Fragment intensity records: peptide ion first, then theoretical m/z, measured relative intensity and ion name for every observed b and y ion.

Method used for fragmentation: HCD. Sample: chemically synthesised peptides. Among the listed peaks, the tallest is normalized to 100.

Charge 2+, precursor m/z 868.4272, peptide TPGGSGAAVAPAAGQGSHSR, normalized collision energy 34
175.119 | 4 = y1+
199.108 | 7 = b2+
256.129 | 4 = b3+
262.151 | 4 = y2+
313.151 | 6 = b4+
399.210 | 9 = y3+
400.183 | 5 = b5+
457.204 | 3 = b6+
484.239 | 6 = y10++
486.242 | 2 = y4+
519.757 | 2 = y11++
528.241 | 11 = b7+
543.263 | 6 = y5+
569.292 | 5 = y12++
599.278 | 17 = b8+
640.329 | 1 = y14++
671.322 | 3 = y6+
698.347 | 9 = b9+
728.343 | 11 = y7+
769.384 | 6 = b10+
799.381 | 7 = y8+
817.903 | 7 = y19++
870.418 | 5 = y9+
967.470 | 100 = y10+
1038.508 | 68 = y11+
1137.576 | 29 = y12+
1208.613 | 24 = y13+
1279.650 | 7 = y14+
1336.672 | 10 = y15+
1337.644 | 4 = b17+
1423.704 | 4 = y16+
1480.725 | 3 = y17+
1537.747 | 9 = y18+

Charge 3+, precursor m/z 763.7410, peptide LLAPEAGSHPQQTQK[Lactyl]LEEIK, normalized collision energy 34
147.113 | 31 = y1+
227.175 | 100 = b2+
260.197 | 23 = y2+
298.213 | 9 = b3+
389.239 | 10 = y3+
518.282 | 12 = y4+
524.308 | 6 = b5+
631.366 | 10 = y5+
707.383 | 21 = y11++
775.912 | 8 = y12++
831.482 | 8 = y6+
847.939 | 11 = y14++
883.458 | 30 = y15++
947.979 | 27 = y16++
959.541 | 5 = y7+
996.505 | 39 = y17++
1032.024 | 27 = y18++
1060.589 | 10 = y8+
1101.569 | 14 = b11+
1188.647 | 8 = y9+
1316.706 | 4 = y10+
1413.758 | 44 = y11+

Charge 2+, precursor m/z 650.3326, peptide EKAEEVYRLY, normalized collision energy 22
182.081 | 15 = y1+
258.145 | 12 = b2+
295.165 | 7 = y2+
329.182 | 16 = b3+
451.266 | 13 = y3+
458.225 | 10 = b4+
503.254 | 9 = b8++
559.796 | 34 = b9++
585.811 | 21 = y9++
587.267 | 7 = b5+
614.330 | 28 = y4+
686.336 | 6 = b6+
713.398 | 28 = y5+
842.441 | 36 = y6+
849.399 | 3 = b7+
971.483 | 35 = y7+
1005.500 | 5 = b8+
1042.520 | 100 = y8+
1118.584 | 4 = b9+

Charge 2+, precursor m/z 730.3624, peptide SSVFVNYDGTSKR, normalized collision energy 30
175.071 | 10 = b2+
175.119 | 19 = y1+
274.140 | 34 = b3+
303.214 | 5 = y2+
421.208 | 27 = b4+
470.728 | 9 = y8++
520.277 | 19 = b5+
548.315 | 36 = y5+
593.796 | 28 = y10++
643.330 | 14 = y11++
663.342 | 27 = y6+
826.405 | 31 = y7+
940.448 | 100 = y8+
1039.517 | 58 = y9+
1186.585 | 45 = y10+

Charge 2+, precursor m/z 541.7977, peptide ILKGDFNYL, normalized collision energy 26
132.102 | 30 = y1+
227.175 | 16 = b2+
295.165 | 36 = y2+
355.270 | 2 = b3+
394.719 | 17 = b7++
409.208 | 1 = y3+
412.292 | 1 = b4+
476.250 | 9 = b8++
527.319 | 6 = b5+
674.387 | 11 = b6+
788.430 | 100 = b7+
856.420 | 31 = y7+
951.493 | 30 = b8+
969.504 | 14 = y8+

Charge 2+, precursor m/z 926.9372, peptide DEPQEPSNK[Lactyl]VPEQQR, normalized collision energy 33
175.119 | 10 = y1+
245.077 | 4 = b2+
303.178 | 3 = y2+
342.130 | 1 = b3+
431.236 | 5 = y3+
470.188 | 4 = b4+
560.279 | 2 = y4+
599.231 | 6 = b5+
627.826 | 5 = y10++
657.331 | 82 = y5+
692.347 | 1 = y11++
756.400 | 16 = y6+
804.902 | 14 = y13++
956.516 | 7 = y7+
1070.559 | 5 = y8+
1097.475 | 2 = b9+
1157.591 | 7 = y9+
1196.543 | 2 = b10+
1254.644 | 100 = y10+
1383.686 | 14 = y11+
1511.745 | 2 = y12+
1608.798 | 1 = y13+

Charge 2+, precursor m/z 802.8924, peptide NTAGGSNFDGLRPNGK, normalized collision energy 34
147.113 | 18 = y1+
204.134 | 8 = y2+
216.098 | 76 = b2+
287.135 | 18 = b3+
344.156 | 8 = b4+
415.230 | 28 = y4+
571.331 | 23 = y5+
602.807 | 11 = y11++
631.318 | 11 = y12++
659.829 | 34 = y13++
695.347 | 27 = y14++
741.437 | 88 = y7+
745.871 | 13 = y15++
856.464 | 41 = y8+
1003.532 | 30 = y9+
1117.575 | 27 = y10+
1190.555 | 28 = b12+
1204.607 | 29 = y11+
1261.628 | 35 = y12+
1318.650 | 100 = y13+
1389.687 | 60 = y14+